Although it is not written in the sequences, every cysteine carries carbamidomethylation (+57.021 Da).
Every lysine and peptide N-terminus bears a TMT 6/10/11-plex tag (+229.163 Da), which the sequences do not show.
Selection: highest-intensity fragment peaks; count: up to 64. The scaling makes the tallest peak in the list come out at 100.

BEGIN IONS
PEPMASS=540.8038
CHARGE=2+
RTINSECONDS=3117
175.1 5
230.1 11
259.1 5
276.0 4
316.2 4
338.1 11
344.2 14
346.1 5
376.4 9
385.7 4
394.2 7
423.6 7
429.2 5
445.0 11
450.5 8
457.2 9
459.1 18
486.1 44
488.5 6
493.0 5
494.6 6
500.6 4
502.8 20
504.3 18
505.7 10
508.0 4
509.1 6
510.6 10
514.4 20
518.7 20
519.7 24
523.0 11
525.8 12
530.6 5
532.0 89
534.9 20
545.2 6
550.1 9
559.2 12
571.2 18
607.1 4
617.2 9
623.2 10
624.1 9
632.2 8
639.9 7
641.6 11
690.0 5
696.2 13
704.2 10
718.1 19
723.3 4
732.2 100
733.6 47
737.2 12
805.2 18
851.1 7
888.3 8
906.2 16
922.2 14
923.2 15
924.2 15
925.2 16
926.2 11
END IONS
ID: NLNFSTR (0.95)
Molecular formula: C44[13C]4H78N13[15N]O14 | Monoisotopic mass: 1079.5926 Da | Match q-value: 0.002 | Source protein: Neuronal cell adhesion molecule (Nrcam, Q810U4) | Location: 1011-1017 | Species: Mus musculus | Precursor neutral mass: 1079.593 Da | Order taken from the database: none
Fragment ions:
- y1, 175.1
- y2, 276.0
- y6, 737.2
- b1, 344.2
- b2, 457.2
- b3, 571.2
- b4, 718.1
- b5, 805.2
- b6, 906.2
- y2-NH3, 259.1
- y4-NH3, 493.0
- y5-NH3, 607.1
- b6-H2O, 888.3
- a1, 316.2
- a2, 429.2
- precursor-H2O 2+, 532.0

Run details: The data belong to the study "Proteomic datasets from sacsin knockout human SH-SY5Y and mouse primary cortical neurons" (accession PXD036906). The sample was obtained from Mus musculus. Digested with trypsin. Which fragmentation method? CID. Low-resolution MS/MS; allow 0.5 m/z on fragment masses.